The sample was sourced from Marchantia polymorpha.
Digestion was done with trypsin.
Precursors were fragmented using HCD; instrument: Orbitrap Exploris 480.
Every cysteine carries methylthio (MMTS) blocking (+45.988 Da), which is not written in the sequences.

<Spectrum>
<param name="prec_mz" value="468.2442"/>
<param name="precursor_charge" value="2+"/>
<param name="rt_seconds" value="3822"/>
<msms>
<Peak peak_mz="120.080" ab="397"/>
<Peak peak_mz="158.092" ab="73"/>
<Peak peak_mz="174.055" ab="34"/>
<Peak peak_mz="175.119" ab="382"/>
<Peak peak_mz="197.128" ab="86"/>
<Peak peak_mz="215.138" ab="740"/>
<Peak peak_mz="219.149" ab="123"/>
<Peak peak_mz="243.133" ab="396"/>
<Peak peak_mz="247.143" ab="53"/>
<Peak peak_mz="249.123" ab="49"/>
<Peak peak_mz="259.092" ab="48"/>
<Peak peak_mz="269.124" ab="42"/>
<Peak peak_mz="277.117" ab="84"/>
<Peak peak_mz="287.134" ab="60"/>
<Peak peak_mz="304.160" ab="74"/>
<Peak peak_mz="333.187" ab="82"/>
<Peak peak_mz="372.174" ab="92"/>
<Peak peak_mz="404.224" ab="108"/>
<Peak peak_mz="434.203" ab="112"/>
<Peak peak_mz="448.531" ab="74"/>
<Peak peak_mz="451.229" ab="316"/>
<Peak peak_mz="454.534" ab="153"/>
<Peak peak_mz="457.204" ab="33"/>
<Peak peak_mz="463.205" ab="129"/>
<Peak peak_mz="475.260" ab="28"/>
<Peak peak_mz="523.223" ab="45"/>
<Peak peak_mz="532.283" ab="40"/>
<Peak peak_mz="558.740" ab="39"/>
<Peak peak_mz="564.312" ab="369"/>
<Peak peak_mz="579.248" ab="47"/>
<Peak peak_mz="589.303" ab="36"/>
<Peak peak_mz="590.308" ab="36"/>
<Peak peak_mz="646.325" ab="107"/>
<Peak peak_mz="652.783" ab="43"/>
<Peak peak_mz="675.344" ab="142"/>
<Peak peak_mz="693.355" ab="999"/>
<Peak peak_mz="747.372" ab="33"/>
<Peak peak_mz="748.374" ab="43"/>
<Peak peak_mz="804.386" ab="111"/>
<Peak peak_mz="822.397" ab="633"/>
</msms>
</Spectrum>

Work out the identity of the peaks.
y1: 175.119
y2: 304.160
y3: 451.229
y4: 564.312
y5: 693.355
y6: 822.397
b2: 243.133
b3: 372.174
y1-NH3: 158.092
y2-NH3: 287.134
y3-NH3: 434.203
y5-H2O: 675.344
y6-H2O: 804.386
a2: 215.138
internal-FE-CO: 249.123
internal-EE: 259.092
internal-FE: 277.117
immonium F: 120.080

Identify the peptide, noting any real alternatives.
1. LEEIFER, firm

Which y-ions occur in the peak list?
y1, y2, y3, y4, y5 and y6.